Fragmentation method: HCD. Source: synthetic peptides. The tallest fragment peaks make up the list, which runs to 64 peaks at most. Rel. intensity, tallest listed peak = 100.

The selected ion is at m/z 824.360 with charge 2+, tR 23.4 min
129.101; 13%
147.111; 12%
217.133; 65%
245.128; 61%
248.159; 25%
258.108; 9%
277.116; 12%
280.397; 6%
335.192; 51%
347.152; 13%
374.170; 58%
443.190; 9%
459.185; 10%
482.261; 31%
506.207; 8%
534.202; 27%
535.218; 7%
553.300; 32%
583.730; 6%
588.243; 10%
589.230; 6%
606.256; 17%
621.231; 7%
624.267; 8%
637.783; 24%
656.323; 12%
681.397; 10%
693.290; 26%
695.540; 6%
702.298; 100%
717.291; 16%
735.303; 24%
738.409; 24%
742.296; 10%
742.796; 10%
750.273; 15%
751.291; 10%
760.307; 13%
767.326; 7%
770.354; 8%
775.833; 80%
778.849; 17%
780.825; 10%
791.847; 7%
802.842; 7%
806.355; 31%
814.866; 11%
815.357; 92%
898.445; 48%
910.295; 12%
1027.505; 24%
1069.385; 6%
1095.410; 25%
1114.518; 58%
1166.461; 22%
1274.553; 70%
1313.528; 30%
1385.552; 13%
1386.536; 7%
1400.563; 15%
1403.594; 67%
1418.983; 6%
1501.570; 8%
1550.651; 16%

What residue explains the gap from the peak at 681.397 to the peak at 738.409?
The gap is 57.012, which matches glycine (G), residue mass 57.021.

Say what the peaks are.
147.111 is y1 +K, 248.159 is y2 +T, 335.192 is y3 +S, 482.261 is y4 +F, 553.300 is y5 +A, 681.397 is y6 +K, 738.409 is y7 +G, 898.445 is y8 +C(cam), 1114.518 is y10 +SE, 1274.553 is y11 +C(cam), 637.783 is y11++, 1403.594 is y12 +E, 702.298 is y12++, 1550.651 is y13 +F, 775.833 is y13++, 245.128 is b2 +PF, 374.170 is b3 +E, 534.202 is b4 +C(cam), 621.231 is b5 +S, 750.273 is b6 +E, 910.295 is b7 +C(cam), 1095.410 is b9 +GK, 1166.461 is b10 +A, 583.730 is b10++, 1313.528 is b11 +F, 1400.563 is b12 +S, 129.101 is y1-H2O, 693.290 is y12-H2O++, 767.326 is y13-NH3++, 742.296 is b13-H2O++, 742.796 is b13-NH3++, 217.133 is a2, 506.207 is a4, 815.357 is precursor-H2O++, 277.116 is int. FE

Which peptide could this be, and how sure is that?
1. PFEC(cam)SEC(cam)GKAFSTK | 99%

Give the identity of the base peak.
At m/z 702.298 the ion is y12++, which denotes the last 12 residues (ECSECGKAFSTK), charge 2+.

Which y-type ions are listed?
y1, y2, y3, y4, y5, y6, y7, y8, y10, y11, y12 and y13.

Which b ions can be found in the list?
b2, b3, b4, b5, b6, b7, b9, b10, b11 and b12.